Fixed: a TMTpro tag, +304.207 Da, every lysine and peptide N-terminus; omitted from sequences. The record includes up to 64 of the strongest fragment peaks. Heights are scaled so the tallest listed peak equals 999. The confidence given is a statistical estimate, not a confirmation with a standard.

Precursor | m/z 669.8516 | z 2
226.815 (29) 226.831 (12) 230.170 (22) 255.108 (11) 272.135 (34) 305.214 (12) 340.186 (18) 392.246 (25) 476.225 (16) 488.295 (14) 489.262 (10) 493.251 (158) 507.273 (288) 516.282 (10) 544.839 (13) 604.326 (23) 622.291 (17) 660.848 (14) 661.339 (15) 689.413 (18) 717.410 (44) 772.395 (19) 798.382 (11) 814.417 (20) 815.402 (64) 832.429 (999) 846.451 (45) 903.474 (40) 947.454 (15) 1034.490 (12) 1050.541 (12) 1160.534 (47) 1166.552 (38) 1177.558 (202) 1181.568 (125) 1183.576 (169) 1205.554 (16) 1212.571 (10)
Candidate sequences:
1. SDPLEGFNR, probability 0.99
Modifications: only the fixed ones
Elemental formula: C52[13C]7H92N14[15N]2O19
Mass error: -1.0 ppm
Bond coverage: 7 of 8
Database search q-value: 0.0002
Order not shown by the fragments: N8-R9
Annotated peaks: 272.135 y2-NH3; 305.214 intact tag; 340.186 int(PLE); 392.246 b1; 476.225 y4-NH3; 489.262 b2-H2O; 493.251 y4; 507.273 b2; 604.326 b3; 622.291 y5; 660.848 precursor-H2O++; 661.339 precursor-NH3++; 689.413 a4; 717.410 b4; 814.417 y7-H2O; 815.402 y7-NH3; 832.429 y7; 846.451 b5; 903.474 b6; 947.454 y8; 1050.541 b7

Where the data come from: The sample was digested using trypsin. Spectrometer: Orbitrap Fusion Lumos.